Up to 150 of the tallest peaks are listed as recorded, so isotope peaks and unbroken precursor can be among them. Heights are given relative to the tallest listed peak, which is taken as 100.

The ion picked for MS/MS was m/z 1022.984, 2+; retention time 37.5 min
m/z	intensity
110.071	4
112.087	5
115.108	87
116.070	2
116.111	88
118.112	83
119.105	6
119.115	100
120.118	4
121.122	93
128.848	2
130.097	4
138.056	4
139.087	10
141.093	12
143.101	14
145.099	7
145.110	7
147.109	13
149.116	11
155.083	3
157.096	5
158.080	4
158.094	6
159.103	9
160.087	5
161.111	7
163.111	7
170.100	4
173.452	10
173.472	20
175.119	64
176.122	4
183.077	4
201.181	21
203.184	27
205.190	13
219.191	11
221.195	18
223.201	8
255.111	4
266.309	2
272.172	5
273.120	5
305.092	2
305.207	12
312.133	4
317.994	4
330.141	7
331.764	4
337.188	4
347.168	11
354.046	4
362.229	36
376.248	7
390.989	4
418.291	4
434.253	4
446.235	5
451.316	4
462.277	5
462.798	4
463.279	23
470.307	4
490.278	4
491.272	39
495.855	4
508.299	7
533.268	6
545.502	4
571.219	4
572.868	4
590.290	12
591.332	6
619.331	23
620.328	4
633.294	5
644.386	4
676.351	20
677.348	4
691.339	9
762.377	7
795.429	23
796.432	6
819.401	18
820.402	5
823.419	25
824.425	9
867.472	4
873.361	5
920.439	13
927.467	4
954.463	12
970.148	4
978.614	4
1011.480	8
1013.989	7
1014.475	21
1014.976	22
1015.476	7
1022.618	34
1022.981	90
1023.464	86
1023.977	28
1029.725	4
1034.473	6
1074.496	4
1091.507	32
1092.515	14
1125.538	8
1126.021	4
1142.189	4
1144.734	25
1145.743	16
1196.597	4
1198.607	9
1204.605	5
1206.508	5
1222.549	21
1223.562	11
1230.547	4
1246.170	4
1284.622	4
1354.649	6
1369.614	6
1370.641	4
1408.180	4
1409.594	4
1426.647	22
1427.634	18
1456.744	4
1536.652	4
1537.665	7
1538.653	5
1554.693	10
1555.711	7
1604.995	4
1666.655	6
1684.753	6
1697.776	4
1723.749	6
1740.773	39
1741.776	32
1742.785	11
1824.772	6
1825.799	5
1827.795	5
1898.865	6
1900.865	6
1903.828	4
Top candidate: (+304.21)-GEQGFMGNTGATGSVGDR
Posterior probability: 0.99
PTMs: an iTRAQ 8-plex tag on the N-terminus; Monoisotopic mass: 2043.9587 Da; Intensity explained: 59%; Bonds covered: 16 of 17; Neutral mass: 2043.953 Da
Peak labels: 175.12 y1; 347.17 y3; 446.24 y4; 533.27 y5; 590.29 y6; 691.34 y7; 762.38 y8; 819.40 y9; 920.44 y10; 1034.47 y11; 1091.51 y12; 1222.55 y13; 1369.61 y14; 1426.65 y15; 1554.69 y16; 362.23 b1; 491.27 b2; 619.33 b3; 676.35 b4; 823.42 b5; 954.46 b6; 1011.48 b7; 1125.54 b8; 1354.65 b11; 158.09 y1-NH3; 273.12 y2-NH3; 330.14 y3-NH3; 1074.50 y12-NH3; 1409.59 y15-NH3; 1537.67 y16-NH3; 463.28 a2; 591.33 a3; 795.43 a5; 1013.99 precursor-H2O++; 1014.48 precursor-NH3++; 1022.98 precursor++; 157.10 int(VG); 112.09 imm R-NH3; 115.11 reporter; 116.11 reporter; 118.11 reporter; 119.11 reporter; 119.12 reporter; 120.12 reporter; 121.12 reporter; 176.12 y1 iso1; 677.35 b4 iso1; 796.43 a5 iso1; 820.40 y9 iso1; 824.43 b5 iso1; 1014.98 precursor-NH3++ iso1; 1015.48 precursor-NH3++ iso2; 1092.52 y12 iso1; 1223.56 y13 iso1

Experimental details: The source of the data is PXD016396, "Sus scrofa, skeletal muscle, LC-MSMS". This sample is of Sus scrofa domesticus origin. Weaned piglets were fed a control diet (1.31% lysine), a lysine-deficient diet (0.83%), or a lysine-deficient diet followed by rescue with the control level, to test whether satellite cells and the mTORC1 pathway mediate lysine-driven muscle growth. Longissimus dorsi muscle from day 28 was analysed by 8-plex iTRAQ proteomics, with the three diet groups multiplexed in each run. Conditions of this sample: run type: fraction series; strain: Duroc x Landrace x Large White crossbred; material: longissimus dorsi skeletal muscle; multiplexed diets: control (1.31% lysine), lysine deficiency (0.83% lysine), lysine rescue, pooled reference; fraction: 10. The proteins had been digested by trypsin. The mass spectrometer used was Orbitrap Fusion, with HCD as the fragmentation method.